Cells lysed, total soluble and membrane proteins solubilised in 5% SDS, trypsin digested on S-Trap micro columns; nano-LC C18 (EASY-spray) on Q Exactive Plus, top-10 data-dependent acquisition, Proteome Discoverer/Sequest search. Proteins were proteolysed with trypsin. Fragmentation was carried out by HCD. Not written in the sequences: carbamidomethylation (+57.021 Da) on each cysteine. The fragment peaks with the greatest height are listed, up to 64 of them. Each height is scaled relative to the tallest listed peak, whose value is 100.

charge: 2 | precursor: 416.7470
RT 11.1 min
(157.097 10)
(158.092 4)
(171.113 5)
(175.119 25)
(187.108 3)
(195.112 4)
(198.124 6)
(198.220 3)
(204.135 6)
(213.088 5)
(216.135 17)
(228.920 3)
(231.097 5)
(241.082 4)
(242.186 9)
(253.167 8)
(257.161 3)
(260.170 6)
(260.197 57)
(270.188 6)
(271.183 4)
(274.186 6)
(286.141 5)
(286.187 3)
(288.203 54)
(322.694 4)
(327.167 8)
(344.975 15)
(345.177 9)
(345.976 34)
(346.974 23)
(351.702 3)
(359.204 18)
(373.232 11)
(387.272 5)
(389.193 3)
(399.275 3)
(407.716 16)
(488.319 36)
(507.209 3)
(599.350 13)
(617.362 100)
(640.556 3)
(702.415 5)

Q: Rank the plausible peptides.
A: SKETIVR
Confidence in the match: very high

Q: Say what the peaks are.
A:
  158.092 y1-NH3+
  175.119 y1+
  198.124 b2-H2O+
  213.088 internal ET-H2O
  216.135 b2+
  231.097 internal ET
  257.161 y2-NH3+
  274.186 y2+
  327.167 b3-H2O+
  345.177 b3+
  373.232 y6++
  387.272 y3+
  488.319 y4+
  599.350 y5-H2O+
  617.362 y5+